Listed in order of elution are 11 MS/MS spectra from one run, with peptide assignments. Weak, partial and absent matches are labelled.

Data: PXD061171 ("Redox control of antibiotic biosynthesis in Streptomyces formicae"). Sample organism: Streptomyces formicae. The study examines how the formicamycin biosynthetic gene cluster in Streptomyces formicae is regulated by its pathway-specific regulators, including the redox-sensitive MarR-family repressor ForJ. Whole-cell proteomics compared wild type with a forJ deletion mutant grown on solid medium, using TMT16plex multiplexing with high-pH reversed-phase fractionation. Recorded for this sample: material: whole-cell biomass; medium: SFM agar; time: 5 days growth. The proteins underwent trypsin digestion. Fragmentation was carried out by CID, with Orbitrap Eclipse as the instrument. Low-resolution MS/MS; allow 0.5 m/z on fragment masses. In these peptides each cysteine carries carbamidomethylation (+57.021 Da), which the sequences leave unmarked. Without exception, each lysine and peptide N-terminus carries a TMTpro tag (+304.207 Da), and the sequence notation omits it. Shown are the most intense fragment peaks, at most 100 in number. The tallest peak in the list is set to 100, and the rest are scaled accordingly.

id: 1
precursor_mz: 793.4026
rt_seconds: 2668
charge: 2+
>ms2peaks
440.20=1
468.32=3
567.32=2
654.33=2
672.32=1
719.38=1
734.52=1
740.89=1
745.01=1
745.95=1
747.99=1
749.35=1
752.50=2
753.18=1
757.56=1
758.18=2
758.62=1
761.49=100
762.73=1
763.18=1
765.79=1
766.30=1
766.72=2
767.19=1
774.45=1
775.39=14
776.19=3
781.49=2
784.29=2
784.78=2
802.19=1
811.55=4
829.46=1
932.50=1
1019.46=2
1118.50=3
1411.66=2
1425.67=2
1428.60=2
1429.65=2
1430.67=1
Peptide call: YVSPQQAM[Oxidation]ADR
Chance of being right: 0.50
Next best: another sequence or form [0.50]
Identified fragments: 468.32 (b1+), 567.32 (b2+), 654.33 (b3+), 1019.46 (y9+), 1118.50 (y10+), 1411.66 (b10+)

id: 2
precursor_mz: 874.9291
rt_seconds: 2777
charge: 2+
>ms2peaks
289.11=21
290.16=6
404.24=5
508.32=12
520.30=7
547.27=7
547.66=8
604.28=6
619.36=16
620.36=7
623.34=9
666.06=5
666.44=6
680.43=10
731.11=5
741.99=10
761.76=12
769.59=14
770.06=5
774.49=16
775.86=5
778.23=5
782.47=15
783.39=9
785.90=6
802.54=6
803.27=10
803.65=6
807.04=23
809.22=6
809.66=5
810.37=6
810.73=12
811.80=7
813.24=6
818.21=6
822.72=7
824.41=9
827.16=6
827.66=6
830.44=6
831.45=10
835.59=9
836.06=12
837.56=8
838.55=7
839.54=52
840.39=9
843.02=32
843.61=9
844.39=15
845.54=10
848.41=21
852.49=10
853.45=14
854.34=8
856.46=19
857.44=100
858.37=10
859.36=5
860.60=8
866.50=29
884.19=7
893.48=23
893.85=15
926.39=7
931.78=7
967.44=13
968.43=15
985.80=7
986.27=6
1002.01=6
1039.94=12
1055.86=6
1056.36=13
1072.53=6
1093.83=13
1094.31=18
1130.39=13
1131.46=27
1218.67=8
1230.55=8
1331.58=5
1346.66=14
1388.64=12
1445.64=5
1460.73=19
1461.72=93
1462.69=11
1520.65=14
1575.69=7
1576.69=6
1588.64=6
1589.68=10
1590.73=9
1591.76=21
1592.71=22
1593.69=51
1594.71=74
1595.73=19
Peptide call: GGTVYGSYGAQN[Deamidated]GGR
Chance of being right: 0.65
Next best: another sequence or form [0.35]
Identified fragments: 289.11 (y3+), 404.24 (y4+), 520.30 (b3+), 619.36 (b4+), 620.36 (b4+ M+1), 666.06 (y13++), 782.47 (b5+), 783.39 (b5+ M+1), 839.54 (b6+), 840.39 (b6+ M+1), 926.39 (b7+), 967.44 (y10+), 1072.53 (b8-NH3+), 1130.39 (y11+), 1460.73 (b12+)

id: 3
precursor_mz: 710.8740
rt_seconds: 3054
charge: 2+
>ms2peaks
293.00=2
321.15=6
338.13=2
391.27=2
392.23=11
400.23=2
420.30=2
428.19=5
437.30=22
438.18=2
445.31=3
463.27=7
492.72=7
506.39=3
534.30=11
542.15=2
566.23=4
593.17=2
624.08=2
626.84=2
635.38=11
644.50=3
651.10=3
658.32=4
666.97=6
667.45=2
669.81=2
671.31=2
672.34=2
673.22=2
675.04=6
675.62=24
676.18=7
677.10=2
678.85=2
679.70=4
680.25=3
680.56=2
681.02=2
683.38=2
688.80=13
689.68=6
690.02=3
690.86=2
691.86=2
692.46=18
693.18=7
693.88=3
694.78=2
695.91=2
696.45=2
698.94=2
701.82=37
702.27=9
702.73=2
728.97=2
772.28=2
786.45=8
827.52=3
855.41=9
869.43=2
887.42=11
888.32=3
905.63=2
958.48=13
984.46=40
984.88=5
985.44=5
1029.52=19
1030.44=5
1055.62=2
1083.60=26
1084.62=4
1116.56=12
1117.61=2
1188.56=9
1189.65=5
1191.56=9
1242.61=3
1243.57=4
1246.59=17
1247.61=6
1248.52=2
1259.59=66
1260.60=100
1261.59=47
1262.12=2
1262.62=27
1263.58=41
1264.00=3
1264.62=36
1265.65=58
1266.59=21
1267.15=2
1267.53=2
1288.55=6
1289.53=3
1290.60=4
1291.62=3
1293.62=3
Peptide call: SAATGYEVYR
Chance of being right: 0.99
Monoisotopic mass: 1419.7319 Da; Precursor error: +1.1 ppm; Protein's organism: Streptomyces formicae; Order taken from the database: none
Identified fragments: 321.15 (y2-NH3+), 392.23 (b1+), 420.30 (y3-NH3+), 437.30 (y3+), 438.18 (y3+ M+1), 445.31 (b2-H2O+), 463.27 (b2+), 534.30 (b3+), 566.23 (y4+), 635.38 (b4+), 692.46 (b5+), 701.82 (precursor-H2O++), 786.45 (y6+), 855.41 (b6+), 887.42 (y7+), 888.32 (y7+ M+1), 958.48 (y8+), 984.46 (b7+), 1029.52 (y9+), 1030.44 (y9+ M+1), 1083.60 (b8+), 1084.62 (b8+ M+1), 1246.59 (b9+), 1247.61 (b9+ M+1)

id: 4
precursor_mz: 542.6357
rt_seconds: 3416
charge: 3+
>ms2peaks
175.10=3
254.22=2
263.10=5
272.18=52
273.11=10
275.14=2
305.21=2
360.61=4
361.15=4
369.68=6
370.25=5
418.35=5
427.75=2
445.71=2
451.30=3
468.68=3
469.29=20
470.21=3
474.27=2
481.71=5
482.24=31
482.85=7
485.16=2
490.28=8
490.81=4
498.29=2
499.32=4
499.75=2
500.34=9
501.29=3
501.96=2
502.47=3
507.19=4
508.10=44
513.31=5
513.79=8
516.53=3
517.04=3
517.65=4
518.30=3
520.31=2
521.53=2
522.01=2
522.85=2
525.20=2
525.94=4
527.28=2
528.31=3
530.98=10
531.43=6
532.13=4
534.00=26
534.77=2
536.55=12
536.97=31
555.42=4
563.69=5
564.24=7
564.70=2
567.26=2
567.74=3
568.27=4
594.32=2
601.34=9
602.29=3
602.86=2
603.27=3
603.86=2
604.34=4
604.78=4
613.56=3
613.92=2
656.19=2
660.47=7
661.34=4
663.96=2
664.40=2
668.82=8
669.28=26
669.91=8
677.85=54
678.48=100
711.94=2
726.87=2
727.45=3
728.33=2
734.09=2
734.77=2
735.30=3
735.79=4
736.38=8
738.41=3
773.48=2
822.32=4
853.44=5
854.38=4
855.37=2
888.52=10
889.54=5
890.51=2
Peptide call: LNQLDHTVEPR
Chance of being right: 0.99
Monoisotopic mass: 1624.8858 Da; Precursor error: -0.3 ppm; Protein's organism: Streptomyces formicae; Order taken from the database: L1-Q3, V8-E9
Identified fragments: 175.10 (y1+), 272.18 (y2+), 369.68 (y6++), 482.24 (y4-H2O+), 500.34 (y4+), 501.29 (y4+ M+1), 513.31 (b6++), 536.97 (precursor-H2O+++), 601.34 (y5+), 602.29 (y5+ M+1), 660.47 (b3+), 661.34 (b3+ M+1), 668.82 (b9-H2O++), 677.85 (b9++), 738.41 (y6+), 773.48 (b4+), 853.44 (y7+), 888.52 (b5+), 889.54 (b5+ M+1)

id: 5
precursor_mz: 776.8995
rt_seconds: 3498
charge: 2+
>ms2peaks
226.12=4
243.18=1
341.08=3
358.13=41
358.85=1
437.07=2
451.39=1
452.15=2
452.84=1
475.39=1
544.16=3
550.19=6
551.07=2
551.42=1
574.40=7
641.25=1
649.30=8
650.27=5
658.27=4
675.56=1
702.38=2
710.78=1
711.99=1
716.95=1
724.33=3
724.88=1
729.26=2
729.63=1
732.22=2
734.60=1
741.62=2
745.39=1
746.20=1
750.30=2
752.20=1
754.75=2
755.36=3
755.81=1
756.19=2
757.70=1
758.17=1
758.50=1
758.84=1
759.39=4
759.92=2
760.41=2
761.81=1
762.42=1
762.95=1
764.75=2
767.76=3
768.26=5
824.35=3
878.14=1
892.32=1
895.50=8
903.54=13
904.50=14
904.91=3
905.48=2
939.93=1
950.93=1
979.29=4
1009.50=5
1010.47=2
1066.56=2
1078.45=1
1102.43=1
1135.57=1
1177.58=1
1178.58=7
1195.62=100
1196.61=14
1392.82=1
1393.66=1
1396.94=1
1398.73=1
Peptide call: GIVSYANGEPQN
Chance of being right: 0.99
Monoisotopic mass: 1551.7854 Da; Precursor error: -0.6 ppm; Protein's organism: Streptomyces formicae; Order taken from the database: G1-V3, S4-Y5, G8-E9, P10-N12
Identified fragments: 341.08 (y3-NH3+), 358.13 (y3+), 544.16 (y5+), 574.40 (b3+), 658.27 (y6+), 729.26 (y7+), 767.76 (precursor-H2O++), 824.35 (b5+), 895.50 (b6+), 979.29 (y9+), 1009.50 (b7+), 1010.47 (b7+ M+1), 1178.58 (b9-NH3+), 1195.62 (b9+), 1196.61 (b9+ M+1)

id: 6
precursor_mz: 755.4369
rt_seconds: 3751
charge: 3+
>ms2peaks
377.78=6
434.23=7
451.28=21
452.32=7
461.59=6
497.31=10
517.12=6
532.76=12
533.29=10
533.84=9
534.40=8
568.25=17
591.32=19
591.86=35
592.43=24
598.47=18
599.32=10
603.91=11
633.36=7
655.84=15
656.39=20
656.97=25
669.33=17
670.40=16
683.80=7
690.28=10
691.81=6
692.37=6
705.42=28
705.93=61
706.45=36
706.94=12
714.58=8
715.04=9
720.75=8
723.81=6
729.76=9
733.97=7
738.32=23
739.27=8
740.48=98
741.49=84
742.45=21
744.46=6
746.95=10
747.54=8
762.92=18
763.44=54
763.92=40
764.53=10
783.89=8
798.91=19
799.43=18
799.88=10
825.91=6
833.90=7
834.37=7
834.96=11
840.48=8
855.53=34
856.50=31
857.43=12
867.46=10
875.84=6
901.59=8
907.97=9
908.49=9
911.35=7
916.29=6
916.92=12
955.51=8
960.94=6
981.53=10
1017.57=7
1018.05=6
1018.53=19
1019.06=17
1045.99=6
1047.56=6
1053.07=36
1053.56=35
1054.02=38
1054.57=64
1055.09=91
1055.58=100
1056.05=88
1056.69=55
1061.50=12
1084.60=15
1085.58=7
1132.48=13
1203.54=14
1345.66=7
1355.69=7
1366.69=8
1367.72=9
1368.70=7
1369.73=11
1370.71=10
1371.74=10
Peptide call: EVTKDEVN[Deamidated]AAFK
Chance of being right: 0.90
Monoisotopic mass: 2263.2881 Da; Precursor error: +0.3 ppm; Protein's organism: Streptomyces formicae; Order taken from the database: T3-E6
Identified fragments: 434.23 (b1+), 451.28 (y1+), 452.32 (y1+ M+1), 533.29 (b2+), 598.47 (y2+), 655.84 (b6++), 669.33 (y3+), 705.42 (b7++), 740.48 (y4+), 762.92 (b8++), 798.91 (b9++), 833.90 (b10++), 855.53 (y5+), 916.29 (y11++)

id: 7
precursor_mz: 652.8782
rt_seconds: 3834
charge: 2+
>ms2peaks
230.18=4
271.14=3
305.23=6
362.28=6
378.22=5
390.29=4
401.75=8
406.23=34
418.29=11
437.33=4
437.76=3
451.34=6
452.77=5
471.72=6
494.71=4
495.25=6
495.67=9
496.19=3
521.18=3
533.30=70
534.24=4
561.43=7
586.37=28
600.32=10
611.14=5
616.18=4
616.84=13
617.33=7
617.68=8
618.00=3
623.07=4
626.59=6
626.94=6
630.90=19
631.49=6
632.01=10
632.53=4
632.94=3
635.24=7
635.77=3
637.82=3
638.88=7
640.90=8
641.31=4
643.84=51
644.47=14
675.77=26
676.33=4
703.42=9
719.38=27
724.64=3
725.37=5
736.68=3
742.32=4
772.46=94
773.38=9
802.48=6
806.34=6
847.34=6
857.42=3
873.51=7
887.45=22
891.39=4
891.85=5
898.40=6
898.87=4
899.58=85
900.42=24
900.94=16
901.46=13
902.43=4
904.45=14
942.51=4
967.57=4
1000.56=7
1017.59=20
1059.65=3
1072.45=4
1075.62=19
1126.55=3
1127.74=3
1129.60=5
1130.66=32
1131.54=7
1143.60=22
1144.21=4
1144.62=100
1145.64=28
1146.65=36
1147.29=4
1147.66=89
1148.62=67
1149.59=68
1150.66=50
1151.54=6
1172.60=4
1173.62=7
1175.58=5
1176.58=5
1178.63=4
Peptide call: LDGEQGILR
Chance of being right: 0.99
Monoisotopic mass: 1303.7421 Da; Precursor error: -0.2 ppm; Order taken from the database: G3-E4, Q5-G6
Identified fragments: 271.14 (y2-NH3+), 390.29 (a1+), 418.29 (b1+), 533.30 (b2+), 534.24 (b2+ M+1), 586.37 (y5+), 643.84 (precursor-H2O++), 719.38 (b4+), 772.46 (y7+), 773.38 (y7+ M+1), 887.45 (y8+), 904.45 (b6+), 1000.56 (b7-NH3+), 1017.59 (b7+), 1130.66 (b8+), 1131.54 (b8+ M+1)

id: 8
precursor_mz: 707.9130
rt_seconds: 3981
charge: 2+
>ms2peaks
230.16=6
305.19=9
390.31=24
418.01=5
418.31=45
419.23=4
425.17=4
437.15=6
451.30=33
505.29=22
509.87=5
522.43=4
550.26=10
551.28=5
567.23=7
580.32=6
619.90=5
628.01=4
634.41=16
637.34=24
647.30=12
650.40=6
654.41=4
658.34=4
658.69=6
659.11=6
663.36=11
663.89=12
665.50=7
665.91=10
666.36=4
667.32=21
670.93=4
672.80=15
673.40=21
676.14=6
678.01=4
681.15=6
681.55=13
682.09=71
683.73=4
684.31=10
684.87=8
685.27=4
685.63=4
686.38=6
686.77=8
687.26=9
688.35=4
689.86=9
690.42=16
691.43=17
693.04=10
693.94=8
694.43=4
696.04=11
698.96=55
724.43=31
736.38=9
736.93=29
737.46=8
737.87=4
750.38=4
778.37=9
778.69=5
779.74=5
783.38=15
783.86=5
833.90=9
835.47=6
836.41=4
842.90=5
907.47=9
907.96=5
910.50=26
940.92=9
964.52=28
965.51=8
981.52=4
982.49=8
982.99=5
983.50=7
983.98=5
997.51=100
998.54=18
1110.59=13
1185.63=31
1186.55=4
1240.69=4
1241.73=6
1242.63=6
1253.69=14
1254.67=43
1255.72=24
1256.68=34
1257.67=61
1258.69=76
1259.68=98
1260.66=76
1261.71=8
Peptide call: ISWSGEK
Chance of being right: 0.99
Monoisotopic mass: 1413.8113 Da; Precursor error: +0.1 ppm; Order taken from the database: none
Identified fragments: 390.31 (a1+), 418.31 (b1+), 419.23 (b1+ M+1), 451.30 (y1+), 505.29 (b2+), 580.32 (y2+), 637.34 (y3+), 663.36 (a3+), 673.40 (b3-H2O+), 691.43 (b3+), 698.96 (precursor-H2O++), 724.43 (y4+), 778.37 (b4+), 835.47 (b5+), 910.50 (y5+), 964.52 (b6+), 965.51 (b6+ M+1), 997.51 (y6+), 998.54 (y6+ M+1)

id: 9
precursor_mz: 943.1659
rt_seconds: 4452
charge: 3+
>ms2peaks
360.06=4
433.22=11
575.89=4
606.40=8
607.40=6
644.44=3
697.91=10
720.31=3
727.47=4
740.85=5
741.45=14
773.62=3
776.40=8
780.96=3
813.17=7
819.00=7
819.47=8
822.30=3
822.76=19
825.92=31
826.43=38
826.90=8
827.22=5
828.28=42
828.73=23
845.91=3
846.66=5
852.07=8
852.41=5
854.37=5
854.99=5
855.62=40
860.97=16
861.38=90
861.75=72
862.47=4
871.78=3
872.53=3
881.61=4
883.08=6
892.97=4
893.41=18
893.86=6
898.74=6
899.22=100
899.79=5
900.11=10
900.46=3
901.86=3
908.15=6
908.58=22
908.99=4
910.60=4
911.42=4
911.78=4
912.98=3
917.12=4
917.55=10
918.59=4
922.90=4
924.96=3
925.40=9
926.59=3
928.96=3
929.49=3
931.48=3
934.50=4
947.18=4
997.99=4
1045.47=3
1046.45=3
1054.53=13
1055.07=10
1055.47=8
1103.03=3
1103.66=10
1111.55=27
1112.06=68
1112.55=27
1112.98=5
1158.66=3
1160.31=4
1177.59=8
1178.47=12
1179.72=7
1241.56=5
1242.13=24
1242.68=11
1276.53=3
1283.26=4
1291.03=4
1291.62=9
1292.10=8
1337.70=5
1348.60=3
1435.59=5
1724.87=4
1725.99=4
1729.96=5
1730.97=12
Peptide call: GAKPTSGWSAVGGQTNNPYVLD
Chance of being right: 0.90
Monoisotopic mass: 2826.4798 Da; Precursor error: -1.4 ppm; Protein's organism: Streptomyces formicae; Order taken from the database: G1-A2, K3-W8, S9-A10, G12-Q14, T15-N16, L21-D22
Identified fragments: 433.22 (b2+), 606.40 (y5+), 697.91 (b8++), 720.31 (y6+), 776.40 (b10++), 826.43 (b11++), 917.55 (y8-H2O+), 918.59 (y8-H2O+ M+1), 947.18 (b14++), 1054.53 (b16++), 1112.06 (b17++), 1160.31 (b18++), 1177.59 (y11+), 1242.13 (b19++), 1276.53 (y12+), 1291.62 (b20++)

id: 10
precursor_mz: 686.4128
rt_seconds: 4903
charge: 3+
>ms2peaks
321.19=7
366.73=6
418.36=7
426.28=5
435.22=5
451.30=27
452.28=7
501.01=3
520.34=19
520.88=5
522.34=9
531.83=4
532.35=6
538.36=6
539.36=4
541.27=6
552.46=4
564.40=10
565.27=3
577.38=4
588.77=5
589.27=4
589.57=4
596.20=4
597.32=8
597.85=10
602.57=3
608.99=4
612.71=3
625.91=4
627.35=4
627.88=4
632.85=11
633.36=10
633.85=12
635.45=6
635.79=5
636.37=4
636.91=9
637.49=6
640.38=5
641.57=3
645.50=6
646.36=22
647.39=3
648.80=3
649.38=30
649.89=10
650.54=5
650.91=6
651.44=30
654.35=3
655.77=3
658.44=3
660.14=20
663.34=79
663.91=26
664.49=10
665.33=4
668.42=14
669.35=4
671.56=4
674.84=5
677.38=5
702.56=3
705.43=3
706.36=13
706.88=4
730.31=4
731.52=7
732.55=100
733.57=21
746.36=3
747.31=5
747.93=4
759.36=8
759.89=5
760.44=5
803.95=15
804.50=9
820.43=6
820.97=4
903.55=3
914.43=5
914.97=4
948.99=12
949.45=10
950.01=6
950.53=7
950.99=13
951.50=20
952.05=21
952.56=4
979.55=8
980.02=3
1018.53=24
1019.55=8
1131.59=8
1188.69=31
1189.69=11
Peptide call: ILDSGIDLGHPALK
Chance of being right: 0.99
Monoisotopic mass: 2056.2178 Da; Precursor error: -0.6 ppm; Protein's organism: Streptomyces formicae; Order taken from the database: L2-D3, S4-I6
Identified fragments: 418.36 (b1+), 451.30 (y1+), 452.28 (y1+ M+1), 520.34 (y7++), 564.40 (y2+), 565.27 (y2+ M+1), 635.45 (y3+), 646.36 (b3+), 647.39 (b3+ M+1), 663.34 (b10++ or y10++), 706.36 (y11++), 732.55 (y4+), 733.57 (y4+ M+1), 803.95 (b13++), 820.43 (y13++), 903.55 (b6+), 1018.53 (b7+), 1019.55 (b7+ M+1), 1131.59 (b8+), 1188.69 (b9+), 1189.69 (b9+ M+1)

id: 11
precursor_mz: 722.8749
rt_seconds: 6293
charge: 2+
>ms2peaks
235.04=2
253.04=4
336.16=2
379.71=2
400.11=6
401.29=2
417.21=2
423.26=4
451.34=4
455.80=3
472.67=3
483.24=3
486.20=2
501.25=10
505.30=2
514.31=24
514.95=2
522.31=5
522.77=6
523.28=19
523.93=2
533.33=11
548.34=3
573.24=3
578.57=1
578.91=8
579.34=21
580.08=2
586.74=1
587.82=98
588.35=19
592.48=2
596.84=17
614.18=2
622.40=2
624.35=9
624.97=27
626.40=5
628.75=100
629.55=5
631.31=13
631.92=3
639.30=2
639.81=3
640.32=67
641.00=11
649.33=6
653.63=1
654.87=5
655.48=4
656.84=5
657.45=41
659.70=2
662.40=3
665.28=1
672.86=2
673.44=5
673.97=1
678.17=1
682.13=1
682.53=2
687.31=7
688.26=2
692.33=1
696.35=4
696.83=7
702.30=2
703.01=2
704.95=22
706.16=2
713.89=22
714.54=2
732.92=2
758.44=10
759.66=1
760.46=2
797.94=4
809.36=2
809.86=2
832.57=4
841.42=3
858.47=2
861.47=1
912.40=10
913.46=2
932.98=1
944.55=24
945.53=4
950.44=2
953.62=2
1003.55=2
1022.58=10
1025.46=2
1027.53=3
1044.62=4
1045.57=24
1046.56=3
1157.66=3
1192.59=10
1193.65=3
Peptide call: DLPQWTFSF
Chance of being right: 0.90
Monoisotopic mass: 1443.7359 Da; Precursor error: -0.5 ppm; Protein's organism: Streptomyces formicae; Order taken from the database: D1-L2, P3-Q4, S8-F9
Identified fragments: 253.04 (y2+), 400.11 (y3+), 401.29 (y3+ M+1), 483.24 (y4-H2O+), 501.25 (y4+), 533.33 (b2+), 687.31 (y5+), 688.26 (y5+ M+1), 713.89 (precursor-H2O++), 758.44 (b4+), 912.40 (y7+), 913.46 (y7+ M+1), 944.55 (b5+), 945.53 (b5+ M+1), 1027.53 (b6-H2O+), 1045.57 (b6+), 1046.56 (b6+ M+1), 1192.59 (b7+), 1193.65 (b7+ M+1)